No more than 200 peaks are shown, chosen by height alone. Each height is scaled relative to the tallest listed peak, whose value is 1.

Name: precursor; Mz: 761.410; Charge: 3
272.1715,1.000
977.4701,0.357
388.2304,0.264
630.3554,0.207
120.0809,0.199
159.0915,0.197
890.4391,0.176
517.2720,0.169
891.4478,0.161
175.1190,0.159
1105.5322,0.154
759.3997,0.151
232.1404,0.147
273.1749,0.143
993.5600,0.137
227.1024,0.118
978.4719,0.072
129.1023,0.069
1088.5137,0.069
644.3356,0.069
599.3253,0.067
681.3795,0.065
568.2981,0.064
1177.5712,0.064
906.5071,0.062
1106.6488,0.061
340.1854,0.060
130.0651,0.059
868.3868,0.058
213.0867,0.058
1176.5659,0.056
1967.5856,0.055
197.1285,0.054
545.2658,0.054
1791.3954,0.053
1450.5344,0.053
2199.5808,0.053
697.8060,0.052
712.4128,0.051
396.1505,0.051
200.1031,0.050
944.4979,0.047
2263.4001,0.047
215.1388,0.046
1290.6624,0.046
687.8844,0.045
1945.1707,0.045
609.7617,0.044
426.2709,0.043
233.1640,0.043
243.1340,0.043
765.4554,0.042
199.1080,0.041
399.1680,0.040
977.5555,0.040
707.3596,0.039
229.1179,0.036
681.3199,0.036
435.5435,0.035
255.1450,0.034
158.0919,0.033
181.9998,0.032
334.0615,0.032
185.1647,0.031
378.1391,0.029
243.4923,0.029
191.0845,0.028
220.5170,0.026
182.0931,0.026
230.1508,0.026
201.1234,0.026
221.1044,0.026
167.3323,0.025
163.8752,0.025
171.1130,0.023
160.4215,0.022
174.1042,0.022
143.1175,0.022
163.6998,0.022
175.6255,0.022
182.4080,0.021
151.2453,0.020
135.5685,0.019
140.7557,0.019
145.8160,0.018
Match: KTPVPELVELAQSMEIEGVGR (very high)
Elemental formula: C99H168N26O33S; Calculated mass: 2281.1988 Da; Intensity explained: 42%; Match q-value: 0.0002; Protein match: Transcription termination factor Rho (rho, A0A2K8U8D0); Location: 8-28; Organism: Candidatus Thiodictyon
Peak labels: 158.0919 y_1-NH3+ | 175.1190 y_1+ | 230.1508 b_2+ | 232.1404 y_2+ | 340.1854 PEL internal | 388.2304 y_4+ | 426.2709 b_4+ | 517.2720 y_5+ | 568.2981 PELVE internal | 630.3554 y_6+ | 681.3795 PELVEL internal | 687.8844 b_13-H2O++ | 759.3997 y_7+ | 765.4554 b_7+ | 890.4391 y_8+ | 891.4478 y_8+ iso1 | 977.4701 y_9+ | 978.4719 y_9+ iso1 | 993.5600 b_9+ | 1088.5137 y_10-NH3+ | 1105.5322 y_10+ | 1106.6488 b_10+ | 1176.5659 y_11+ | 1177.5712 y_11+ iso1

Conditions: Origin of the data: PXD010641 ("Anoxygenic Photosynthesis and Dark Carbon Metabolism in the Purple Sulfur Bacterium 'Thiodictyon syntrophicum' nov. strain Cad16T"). The sample analysed here came from Candidatus Thiodictyon syntrophicum str. Cad16. Sample details: strain: Cad16T; genome: GCA_002813775.1; material: cells from in situ dialysis bag culture; medium: autotrophic Pfennig's medium II; setting: Lake Cadagno chemocline, in situ. The enzyme used for digestion was trypsin. Peptides were fragmented with HCD and the spectra were recorded on Q Exactive.